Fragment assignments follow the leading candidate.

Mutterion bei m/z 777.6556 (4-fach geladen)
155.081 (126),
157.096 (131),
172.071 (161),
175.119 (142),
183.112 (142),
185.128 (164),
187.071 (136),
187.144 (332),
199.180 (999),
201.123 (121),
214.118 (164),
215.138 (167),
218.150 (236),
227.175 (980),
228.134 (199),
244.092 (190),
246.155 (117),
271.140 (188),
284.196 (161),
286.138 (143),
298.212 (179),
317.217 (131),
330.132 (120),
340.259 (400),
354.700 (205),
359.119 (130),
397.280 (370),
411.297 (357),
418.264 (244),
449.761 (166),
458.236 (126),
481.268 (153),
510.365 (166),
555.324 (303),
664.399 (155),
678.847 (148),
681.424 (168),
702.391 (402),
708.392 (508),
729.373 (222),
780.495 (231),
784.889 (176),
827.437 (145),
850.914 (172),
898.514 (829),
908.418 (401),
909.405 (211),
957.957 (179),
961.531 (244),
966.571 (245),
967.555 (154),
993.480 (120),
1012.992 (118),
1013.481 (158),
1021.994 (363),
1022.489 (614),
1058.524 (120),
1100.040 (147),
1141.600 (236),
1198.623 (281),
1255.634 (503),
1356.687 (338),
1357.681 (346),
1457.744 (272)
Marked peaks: 218.15 y2+ +AK, 317.22 y3+ +V, 418.26 y4+ +T, 555.32 y5+ +H, 702.39 y6+ +F, 898.51 y8+ +PV, 449.76 y8++, 1141.60 y11+ +GGE, 1198.62 y12+ +G, 1255.63 y13+ +G, 1356.69 y14+ +T, 678.85 y14++, 1457.74 y15+ +T, 729.37 y15++, 850.91 y17++ +DQ, 908.42 y18++ +D, 957.96 y19++ +V, 993.48 y20++ +A, 1021.99 y21++ +G, 1100.04 y23++ +GV, 227.18 b2+ +II, 340.26 b3+ +L, 411.30 b4+ +A, 510.37 b5+ +V, 681.42 b7+ +GN, 780.50 b8+ +V, 966.57 b10+ +EG, 201.12 y2-NH3+, 784.89 y16-NH3++, 1012.99 y21-H2O++, 1013.48 y21-NH3++, 664.40 b7-NH3+, 199.18 a2+, 157.10 internal VG, 172.07 internal GN, 185.13 internal LA, 187.07 internal EG, 214.12 internal NV, 228.13 internal AVG, 244.09 internal DQ, 271.14 internal VGN, 284.20 internal LAV, 286.14 internal VEG, 298.21 internal ILA, 330.13 internal VDD, 359.12 internal DDQ, 397.28 internal ILAV, 1022.49 y21++ isotope, 1357.68 y14+ isotope
First choice: IILAVGNVEGVGAVDDQTTGGGGEPVFHTVAK
Reliability: high
Modifications: none; Calculated monoisotopic mass: 3106.5935 Da; Error: -0.1 ppm; Explained intensity: 82%; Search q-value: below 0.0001; Organism: Ruegeria pomeroyi; Residues the ladder does not order: G6-N7, D16-Q17, G22-E24, P25-V26, A31-K32

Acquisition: The study covers Alteromonas macleodii and Ruegeria pomeroyi DSS-3. Digestion protease: trypsin. Instrument for these spectra: Orbitrap Fusion.